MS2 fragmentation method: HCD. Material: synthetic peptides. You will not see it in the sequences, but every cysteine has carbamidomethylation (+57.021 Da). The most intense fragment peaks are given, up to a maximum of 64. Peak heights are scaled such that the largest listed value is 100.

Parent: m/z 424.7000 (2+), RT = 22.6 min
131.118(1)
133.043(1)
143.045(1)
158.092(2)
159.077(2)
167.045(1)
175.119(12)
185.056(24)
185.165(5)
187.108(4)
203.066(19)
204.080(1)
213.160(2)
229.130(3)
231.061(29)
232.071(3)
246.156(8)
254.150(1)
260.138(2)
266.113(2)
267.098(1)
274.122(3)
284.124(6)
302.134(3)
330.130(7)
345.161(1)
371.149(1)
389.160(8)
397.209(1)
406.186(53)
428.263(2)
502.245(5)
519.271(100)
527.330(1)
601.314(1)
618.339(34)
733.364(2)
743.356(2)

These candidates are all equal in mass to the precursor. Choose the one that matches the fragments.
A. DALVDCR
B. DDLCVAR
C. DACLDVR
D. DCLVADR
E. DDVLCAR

Option E, DDVLCAR. Count of matched b and y ions: 2 for A, 5 for B, 2 for C, 2 for D and 9 for E.

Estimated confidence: 99%
Annotated peaks: 133.043 = immonium C(cam), 158.092 = y1-17, 175.119 = y1, 185.165 = int(VL-28), 203.066 = a2, 213.160 = int(VL), 229.130 = y2-17, 231.061 = b2, 246.156 = y2, 260.138 = y4^2, 274.122 = int(LC), 302.134 = a3, 330.130 = b3, 345.161 = int(LCA), 389.160 = y3-17, 406.186 = y3, 502.245 = y4-17, 519.271 = y4, 601.314 = y5-17, 618.339 = y5, 733.364 = y6